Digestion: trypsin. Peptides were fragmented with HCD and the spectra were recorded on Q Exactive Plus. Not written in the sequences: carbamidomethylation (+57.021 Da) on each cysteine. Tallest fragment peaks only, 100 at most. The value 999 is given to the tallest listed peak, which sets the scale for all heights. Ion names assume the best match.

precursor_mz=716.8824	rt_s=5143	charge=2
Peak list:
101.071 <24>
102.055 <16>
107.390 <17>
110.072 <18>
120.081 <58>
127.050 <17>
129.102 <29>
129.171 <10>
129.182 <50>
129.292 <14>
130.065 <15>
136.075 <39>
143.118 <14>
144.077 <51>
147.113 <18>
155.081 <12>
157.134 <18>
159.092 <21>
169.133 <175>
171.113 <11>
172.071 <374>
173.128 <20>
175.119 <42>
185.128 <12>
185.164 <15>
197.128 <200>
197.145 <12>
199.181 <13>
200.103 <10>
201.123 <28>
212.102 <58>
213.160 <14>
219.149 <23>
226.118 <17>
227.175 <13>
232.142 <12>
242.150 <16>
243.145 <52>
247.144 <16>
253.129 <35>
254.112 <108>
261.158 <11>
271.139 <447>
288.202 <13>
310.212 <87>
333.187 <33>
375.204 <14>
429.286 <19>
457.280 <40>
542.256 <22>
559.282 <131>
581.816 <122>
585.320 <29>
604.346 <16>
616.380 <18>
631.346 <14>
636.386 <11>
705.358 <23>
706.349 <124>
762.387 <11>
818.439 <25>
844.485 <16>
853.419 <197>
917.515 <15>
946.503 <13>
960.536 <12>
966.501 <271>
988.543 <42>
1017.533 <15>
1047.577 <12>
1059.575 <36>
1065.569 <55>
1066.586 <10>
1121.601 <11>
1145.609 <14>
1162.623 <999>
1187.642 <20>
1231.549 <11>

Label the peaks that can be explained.
y1 +R (175.119), y3 +GT (333.187), y5 +PE (559.282), y6 +F (706.349), y7 +F (853.419), y8 +L (966.501), y9 +V (1065.569), y10 +P (1162.623), y10++ (581.816), y11++ +V (631.346), b2 +NG (172.071), b3 +V (271.139), y5-NH3 (542.256), b3-H2O (253.129), b3-NH3 (254.112), a2 (144.077), a3 (243.145), int VP-CO (169.133), int VL-CO (185.164), int VP (197.128), int VL (213.160), int LF (261.158), int PVL (310.212), int PVLF (457.280), int PVLFF (604.346), imm(E) (102.055), imm(F) (120.081)

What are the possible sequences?
NGVPVLFFPEGTR [almost certain, 99%]

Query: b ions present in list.
b2 and b3.

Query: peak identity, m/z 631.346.
At m/z 631.346: y11++, corresponding to the last 11 residues (VPVLFFPEGTR), charge 2+.